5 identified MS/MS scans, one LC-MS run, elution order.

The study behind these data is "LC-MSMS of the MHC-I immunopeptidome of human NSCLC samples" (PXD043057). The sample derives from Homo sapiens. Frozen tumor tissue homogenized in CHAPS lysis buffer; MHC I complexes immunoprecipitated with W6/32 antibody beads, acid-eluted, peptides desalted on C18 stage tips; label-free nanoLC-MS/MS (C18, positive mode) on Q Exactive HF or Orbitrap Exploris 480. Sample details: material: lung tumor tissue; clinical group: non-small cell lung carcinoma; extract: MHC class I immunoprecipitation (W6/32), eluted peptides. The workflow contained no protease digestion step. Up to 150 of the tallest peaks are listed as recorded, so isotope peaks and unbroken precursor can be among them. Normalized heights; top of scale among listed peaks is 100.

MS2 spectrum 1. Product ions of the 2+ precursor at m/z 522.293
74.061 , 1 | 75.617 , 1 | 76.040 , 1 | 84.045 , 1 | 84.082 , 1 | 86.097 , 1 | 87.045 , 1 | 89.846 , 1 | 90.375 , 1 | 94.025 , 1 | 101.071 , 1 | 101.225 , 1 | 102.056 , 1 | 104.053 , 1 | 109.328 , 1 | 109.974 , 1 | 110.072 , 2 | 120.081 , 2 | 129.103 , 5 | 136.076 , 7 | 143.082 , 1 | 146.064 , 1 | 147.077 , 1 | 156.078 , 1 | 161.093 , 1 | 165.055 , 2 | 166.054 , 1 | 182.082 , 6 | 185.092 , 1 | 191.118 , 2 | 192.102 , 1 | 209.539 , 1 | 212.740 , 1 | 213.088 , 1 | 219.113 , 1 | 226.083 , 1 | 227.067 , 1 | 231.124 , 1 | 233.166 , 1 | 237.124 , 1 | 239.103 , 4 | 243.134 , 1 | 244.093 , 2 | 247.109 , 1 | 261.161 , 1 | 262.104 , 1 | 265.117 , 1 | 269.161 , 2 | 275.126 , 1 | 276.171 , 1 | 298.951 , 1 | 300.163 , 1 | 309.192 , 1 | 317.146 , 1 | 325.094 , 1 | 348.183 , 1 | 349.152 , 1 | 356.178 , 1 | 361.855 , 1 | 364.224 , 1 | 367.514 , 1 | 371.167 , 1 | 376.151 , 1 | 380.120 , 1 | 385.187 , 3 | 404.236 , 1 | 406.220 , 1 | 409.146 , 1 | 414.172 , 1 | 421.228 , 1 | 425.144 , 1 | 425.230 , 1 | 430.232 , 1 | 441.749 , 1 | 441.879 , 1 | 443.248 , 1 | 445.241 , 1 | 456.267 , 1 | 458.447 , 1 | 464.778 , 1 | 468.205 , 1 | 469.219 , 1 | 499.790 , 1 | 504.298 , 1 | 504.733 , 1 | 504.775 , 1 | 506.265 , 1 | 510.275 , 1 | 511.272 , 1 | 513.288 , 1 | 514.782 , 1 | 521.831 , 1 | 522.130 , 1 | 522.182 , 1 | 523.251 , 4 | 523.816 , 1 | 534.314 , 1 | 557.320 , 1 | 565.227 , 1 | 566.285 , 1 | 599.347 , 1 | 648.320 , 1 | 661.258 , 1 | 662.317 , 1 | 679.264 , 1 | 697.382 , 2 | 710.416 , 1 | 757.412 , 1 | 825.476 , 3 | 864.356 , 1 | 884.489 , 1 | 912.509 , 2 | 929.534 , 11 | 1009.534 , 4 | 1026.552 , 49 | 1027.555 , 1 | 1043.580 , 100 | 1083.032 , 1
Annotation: {"269.161": "y2", "406.220": "y3", "534.314": "y4", "697.382": "y5", "825.476": "y6", "219.113": "b2", "510.275": "b4", "757.412": "b6-18", "191.118": "a2", "513.288": "precursor-18^2+", "1043.580": "precursor", "84.082": "imm K-17", "86.097": "imm L/I", "110.072": "imm H", "120.081": "imm F", "136.076": "imm Y"}
Rank 1: AFKYKHHL (prob. 0.90)

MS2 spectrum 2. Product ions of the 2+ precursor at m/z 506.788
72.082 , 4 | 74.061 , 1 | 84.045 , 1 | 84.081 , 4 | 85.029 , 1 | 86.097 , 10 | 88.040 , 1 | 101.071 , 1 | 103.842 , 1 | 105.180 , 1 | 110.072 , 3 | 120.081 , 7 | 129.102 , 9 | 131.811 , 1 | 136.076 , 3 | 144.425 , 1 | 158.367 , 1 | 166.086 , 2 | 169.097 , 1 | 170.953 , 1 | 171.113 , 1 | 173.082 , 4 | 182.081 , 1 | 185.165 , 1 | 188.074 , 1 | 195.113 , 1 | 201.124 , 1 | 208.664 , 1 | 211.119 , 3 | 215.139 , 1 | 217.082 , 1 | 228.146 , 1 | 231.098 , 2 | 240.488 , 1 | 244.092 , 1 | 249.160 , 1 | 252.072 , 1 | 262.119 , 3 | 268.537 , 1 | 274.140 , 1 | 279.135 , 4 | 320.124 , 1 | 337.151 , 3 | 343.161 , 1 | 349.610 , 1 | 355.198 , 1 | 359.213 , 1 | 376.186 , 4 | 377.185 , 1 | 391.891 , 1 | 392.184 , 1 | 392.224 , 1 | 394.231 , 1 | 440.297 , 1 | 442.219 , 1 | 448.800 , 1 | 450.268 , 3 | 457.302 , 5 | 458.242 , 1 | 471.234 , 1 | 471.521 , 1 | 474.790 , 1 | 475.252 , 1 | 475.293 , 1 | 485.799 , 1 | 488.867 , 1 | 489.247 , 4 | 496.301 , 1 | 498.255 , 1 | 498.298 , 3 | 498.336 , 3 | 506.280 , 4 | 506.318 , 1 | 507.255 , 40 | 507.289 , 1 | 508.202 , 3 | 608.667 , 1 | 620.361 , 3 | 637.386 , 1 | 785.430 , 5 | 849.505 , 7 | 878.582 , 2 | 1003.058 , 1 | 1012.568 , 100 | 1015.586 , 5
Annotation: {"182.081": "y1", "279.135": "y2", "376.186": "y3", "785.430": "y7", "228.146": "b2", "637.386": "b6", "211.119": "b2-17", "620.361": "b6-17", "359.213": "b7-17^2+", "1012.568": "precursor", "72.082": "imm V", "136.076": "imm Y"}
Rank 1: ARGPVRPPY (prob. 0.90)

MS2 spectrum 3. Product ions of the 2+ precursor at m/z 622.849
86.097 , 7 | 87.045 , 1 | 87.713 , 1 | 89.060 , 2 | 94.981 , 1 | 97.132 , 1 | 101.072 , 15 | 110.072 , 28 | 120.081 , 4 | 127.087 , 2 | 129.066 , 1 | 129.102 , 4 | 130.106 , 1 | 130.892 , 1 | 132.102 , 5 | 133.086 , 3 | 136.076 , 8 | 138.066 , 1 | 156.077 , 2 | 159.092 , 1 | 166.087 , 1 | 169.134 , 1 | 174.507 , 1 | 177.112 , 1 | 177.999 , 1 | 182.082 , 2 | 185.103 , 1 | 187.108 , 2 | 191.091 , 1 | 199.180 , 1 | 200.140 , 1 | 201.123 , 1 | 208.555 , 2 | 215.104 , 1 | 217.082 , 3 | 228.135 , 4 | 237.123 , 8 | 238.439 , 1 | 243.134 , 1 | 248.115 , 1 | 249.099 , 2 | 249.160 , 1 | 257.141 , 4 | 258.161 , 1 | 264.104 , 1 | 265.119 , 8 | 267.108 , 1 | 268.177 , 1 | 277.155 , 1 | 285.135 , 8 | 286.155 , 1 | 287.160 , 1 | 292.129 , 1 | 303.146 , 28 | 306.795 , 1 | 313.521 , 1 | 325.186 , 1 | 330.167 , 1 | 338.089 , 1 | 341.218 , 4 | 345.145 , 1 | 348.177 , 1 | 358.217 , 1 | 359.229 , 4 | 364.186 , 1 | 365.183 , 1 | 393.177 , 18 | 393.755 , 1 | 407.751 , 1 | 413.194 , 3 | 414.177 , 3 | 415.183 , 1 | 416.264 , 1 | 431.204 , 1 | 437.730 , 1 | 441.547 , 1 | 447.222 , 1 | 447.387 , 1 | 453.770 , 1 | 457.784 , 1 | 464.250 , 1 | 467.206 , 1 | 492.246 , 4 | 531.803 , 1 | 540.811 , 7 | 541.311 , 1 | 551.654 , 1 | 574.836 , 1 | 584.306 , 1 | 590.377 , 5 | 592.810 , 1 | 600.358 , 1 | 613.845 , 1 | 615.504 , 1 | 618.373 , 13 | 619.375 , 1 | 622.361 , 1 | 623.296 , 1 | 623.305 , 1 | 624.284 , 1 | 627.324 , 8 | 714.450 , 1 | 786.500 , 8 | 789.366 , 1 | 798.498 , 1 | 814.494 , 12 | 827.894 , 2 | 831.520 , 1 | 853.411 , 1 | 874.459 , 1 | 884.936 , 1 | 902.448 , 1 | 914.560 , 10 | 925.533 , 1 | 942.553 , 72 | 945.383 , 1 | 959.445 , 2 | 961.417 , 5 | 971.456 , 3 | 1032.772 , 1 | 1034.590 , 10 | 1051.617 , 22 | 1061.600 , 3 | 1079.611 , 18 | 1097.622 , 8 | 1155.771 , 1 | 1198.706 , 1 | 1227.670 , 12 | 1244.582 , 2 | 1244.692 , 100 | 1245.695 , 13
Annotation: {"166.087": "y1", "303.146": "y2", "431.204": "y3", "627.324": "y5", "618.373": "b5", "358.217": "b6^2+", "814.494": "b7", "407.751": "b7^2+", "942.553": "b8", "1079.611": "b9", "285.135": "y2-18", "413.194": "y3-18", "414.177": "y3-17", "268.177": "b2-17", "600.358": "b5-18", "925.533": "b8-17", "1061.600": "b9-18", "590.377": "a5", "786.500": "a7", "914.560": "a8", "1051.617": "a9", "613.845": "precursor-18^2+", "1244.692": "precursor", "325.186": "int(PVQ)", "101.072": "imm Q", "110.072": "imm H", "120.081": "imm F", "415.183": "y3-17 13C", "619.375": "b5 13C", "1245.695": "precursor 13C"}
Rank 1: KRFSVPVQHF (prob. 0.90)

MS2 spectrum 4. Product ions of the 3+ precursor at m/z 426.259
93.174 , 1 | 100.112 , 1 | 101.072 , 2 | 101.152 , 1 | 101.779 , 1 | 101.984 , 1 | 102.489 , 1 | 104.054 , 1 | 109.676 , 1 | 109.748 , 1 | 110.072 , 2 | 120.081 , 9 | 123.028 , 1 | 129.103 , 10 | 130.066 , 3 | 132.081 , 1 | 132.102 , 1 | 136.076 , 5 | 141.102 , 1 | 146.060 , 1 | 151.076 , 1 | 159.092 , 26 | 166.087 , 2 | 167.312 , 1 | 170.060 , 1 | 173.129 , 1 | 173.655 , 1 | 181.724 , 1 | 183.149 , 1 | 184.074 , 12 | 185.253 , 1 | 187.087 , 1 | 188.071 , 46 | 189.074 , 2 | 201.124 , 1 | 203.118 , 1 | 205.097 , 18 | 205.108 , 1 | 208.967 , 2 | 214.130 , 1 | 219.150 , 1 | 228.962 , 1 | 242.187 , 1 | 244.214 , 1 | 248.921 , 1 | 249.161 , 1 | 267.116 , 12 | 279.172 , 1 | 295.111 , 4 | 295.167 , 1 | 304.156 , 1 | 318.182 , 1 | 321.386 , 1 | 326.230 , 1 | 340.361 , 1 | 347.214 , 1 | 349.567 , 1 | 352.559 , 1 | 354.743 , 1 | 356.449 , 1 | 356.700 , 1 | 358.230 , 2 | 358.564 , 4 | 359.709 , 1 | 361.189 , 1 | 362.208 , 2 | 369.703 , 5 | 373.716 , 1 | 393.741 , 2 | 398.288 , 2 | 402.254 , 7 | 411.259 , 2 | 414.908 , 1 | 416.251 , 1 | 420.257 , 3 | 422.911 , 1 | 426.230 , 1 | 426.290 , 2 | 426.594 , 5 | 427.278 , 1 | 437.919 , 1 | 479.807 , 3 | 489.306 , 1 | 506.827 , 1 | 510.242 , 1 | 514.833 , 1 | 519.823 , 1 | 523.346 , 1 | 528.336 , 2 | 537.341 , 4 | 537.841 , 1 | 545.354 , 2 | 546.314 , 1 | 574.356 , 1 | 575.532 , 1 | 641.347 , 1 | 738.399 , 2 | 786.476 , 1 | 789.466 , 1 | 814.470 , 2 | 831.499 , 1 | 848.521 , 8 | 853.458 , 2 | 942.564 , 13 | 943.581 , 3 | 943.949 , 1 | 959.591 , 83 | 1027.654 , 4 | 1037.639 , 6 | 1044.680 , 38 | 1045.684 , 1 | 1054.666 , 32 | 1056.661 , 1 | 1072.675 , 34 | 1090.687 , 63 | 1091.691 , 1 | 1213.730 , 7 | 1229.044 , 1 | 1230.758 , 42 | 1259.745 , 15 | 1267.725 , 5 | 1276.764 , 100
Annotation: {"205.097": "y1", "318.182": "y2", "359.709": "b5^2+", "831.499": "b6", "416.251": "b6^2+", "959.591": "b7", "1072.675": "b8", "187.087": "y1-18", "814.470": "b6-17", "942.564": "b7-17", "1054.666": "b8-18", "1044.680": "a8", "420.257": "precursor-18^3+", "1276.764": "precursor", "136.076": "imm Y", "159.092": "imm W", "1045.684": "a8 13C"}
Rank 1: KRRYNIKLW (prob. 0.99)

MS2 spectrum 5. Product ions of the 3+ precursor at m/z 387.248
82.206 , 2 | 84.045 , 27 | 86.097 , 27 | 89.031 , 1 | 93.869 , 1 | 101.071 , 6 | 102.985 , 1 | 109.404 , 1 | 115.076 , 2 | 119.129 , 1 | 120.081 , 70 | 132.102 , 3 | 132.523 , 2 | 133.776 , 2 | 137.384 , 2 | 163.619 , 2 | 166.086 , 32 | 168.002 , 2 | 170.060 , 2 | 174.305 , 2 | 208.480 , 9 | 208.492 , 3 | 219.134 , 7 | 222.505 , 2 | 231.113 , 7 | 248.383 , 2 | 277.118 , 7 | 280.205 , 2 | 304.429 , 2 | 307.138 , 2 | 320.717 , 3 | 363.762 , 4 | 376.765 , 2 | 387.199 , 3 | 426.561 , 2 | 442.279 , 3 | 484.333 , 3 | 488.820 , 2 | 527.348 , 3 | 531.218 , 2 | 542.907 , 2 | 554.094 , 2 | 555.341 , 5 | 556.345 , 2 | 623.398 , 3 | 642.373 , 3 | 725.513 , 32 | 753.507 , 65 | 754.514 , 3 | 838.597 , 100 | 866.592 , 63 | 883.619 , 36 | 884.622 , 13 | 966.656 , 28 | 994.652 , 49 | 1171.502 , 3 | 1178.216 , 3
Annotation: {"166.086": "y1", "320.717": "b5^2+", "753.507": "b6", "866.592": "b7", "994.652": "b8", "277.118": "y2-17", "623.398": "b5-17", "488.820": "b8-18^2+", "725.513": "a6", "838.597": "a7", "966.656": "a8", "84.045": "imm Q-17", "86.097": "imm L/I", "101.071": "imm Q", "120.081": "imm F", "754.514": "b6 13C"}
Rank 1: IRTRLLLQF (prob. 0.99)